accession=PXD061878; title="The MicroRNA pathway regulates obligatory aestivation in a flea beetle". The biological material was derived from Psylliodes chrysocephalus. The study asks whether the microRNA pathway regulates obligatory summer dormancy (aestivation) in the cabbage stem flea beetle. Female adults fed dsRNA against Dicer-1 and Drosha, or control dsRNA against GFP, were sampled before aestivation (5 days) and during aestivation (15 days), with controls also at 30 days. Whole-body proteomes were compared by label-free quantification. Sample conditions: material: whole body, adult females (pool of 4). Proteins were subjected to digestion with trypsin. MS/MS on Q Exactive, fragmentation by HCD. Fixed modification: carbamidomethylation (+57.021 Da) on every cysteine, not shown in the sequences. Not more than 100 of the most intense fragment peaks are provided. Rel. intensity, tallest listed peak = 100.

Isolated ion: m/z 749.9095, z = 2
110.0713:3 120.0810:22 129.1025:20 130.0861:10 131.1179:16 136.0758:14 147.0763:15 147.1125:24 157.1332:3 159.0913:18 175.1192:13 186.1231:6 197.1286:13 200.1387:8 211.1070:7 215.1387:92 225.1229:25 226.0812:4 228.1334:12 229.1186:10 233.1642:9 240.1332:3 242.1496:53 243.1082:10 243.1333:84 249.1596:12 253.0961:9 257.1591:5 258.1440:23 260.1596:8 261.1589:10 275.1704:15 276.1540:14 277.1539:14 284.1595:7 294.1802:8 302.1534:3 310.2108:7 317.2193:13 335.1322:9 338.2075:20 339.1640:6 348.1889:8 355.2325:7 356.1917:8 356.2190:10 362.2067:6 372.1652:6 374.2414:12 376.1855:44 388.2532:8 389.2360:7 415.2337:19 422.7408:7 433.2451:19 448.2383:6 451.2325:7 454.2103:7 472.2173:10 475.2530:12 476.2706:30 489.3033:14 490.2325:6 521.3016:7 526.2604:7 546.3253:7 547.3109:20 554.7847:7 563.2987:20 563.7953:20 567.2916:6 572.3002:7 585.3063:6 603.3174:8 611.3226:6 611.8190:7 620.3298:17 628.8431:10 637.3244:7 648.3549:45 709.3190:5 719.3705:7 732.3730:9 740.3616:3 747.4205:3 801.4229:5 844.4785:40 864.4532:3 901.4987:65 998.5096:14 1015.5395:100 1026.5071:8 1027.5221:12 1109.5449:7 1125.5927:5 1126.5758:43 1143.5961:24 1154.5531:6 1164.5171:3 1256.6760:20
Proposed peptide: EILQNGPVTASIEK
Estimated probability: 0.99
Modifications: none
Elemental formula: C65H111N17O23
Precursor mass error: +0.4 ppm
Matched intensity: 60%
Bonds covered: 12 of 13
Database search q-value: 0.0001
Protein match: Peptidase C1A papain C-terminal domain-containing protein (PSYICH_LOCUS11231, A0A9P0GID6)
Organism: Psylliodes chrysocephalus
Observed mass: 1497.804 Da
Identified fragments: [(147.1125, "y_1"), (276.1540, "y_2"), (389.2360, "y_3"), (476.2706, "y_4"), (547.3109, "y_5"), (648.3549, "y_6"), (747.4205, "y_7"), (844.4785, "y_8"), (422.7408, "y_8^2"), (901.4987, "y_9"), (1015.5395, "y_10"), (1143.5961, "y_11"), (572.3002, "y_11^2"), (1256.6760, "y_12"), (628.8431, "y_12^2"), (243.1333, "b_2"), (356.2190, "b_3"), (129.1025, "y_1-H2O"), (130.0861, "y_1-NH3"), (258.1440, "y_2-H2O"), (998.5096, "y_10-NH3"), (1125.5927, "y_11-H2O"), (1126.5758, "y_11-NH3"), (563.2987, "y_11-H2O^2"), (563.7953, "y_11-NH3^2"), (620.3298, "y_12-NH3^2"), (225.1229, "b_2-H2O"), (338.2075, "b_3-H2O"), (637.3244, "b_6-H2O"), (215.1387, "a_2"), (197.1286, "PV internal"), (242.1496, "LQ internal"), (243.1082, "QN internal"), (355.2325, "ILQ internal"), (356.1917, "LQN internal")]